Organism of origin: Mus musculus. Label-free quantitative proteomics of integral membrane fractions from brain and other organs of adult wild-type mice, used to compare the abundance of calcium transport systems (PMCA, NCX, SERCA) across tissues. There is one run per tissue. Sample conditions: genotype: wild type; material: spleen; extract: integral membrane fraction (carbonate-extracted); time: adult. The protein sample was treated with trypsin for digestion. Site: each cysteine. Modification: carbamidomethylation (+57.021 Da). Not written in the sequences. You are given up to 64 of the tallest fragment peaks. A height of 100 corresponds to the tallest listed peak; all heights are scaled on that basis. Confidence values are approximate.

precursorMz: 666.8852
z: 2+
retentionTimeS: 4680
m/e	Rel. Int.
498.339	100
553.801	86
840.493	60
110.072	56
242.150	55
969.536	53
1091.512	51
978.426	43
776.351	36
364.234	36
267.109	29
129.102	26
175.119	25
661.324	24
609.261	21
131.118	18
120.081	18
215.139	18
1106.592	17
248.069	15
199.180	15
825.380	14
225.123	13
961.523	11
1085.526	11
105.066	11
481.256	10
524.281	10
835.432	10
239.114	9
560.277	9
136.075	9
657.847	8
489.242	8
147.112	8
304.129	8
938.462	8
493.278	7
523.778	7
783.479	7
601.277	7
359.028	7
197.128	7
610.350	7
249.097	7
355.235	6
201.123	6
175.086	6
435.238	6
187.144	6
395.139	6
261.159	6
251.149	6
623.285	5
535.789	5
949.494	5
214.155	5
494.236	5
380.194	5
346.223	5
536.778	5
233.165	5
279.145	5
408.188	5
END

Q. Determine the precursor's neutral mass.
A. Multiplying (m/z − 1.00728) by 2 gives a neutral mass of 1331.756 Da.

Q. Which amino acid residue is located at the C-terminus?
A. R, that is, arginine.

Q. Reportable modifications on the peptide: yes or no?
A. No.

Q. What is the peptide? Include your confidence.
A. IIHEGGIDPILR
Match confidence: very high, 99%

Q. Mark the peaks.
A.
- 110.072: Imm-H
- 175.119: y1
- 199.180: a2
- 239.114: internal HE-CO
- 249.097: internal HE-H2O
- 251.149: internal IH
- 267.109: internal HE
- 346.223: b3-H2O
- 364.234: b3
- 380.194: internal IHE
- 493.278: b4
- 498.339: y4
- 553.801: y10^2
- 783.479: y7
- 835.432: b8
- 840.493: y8
- 969.536: y9
- 1106.592: y10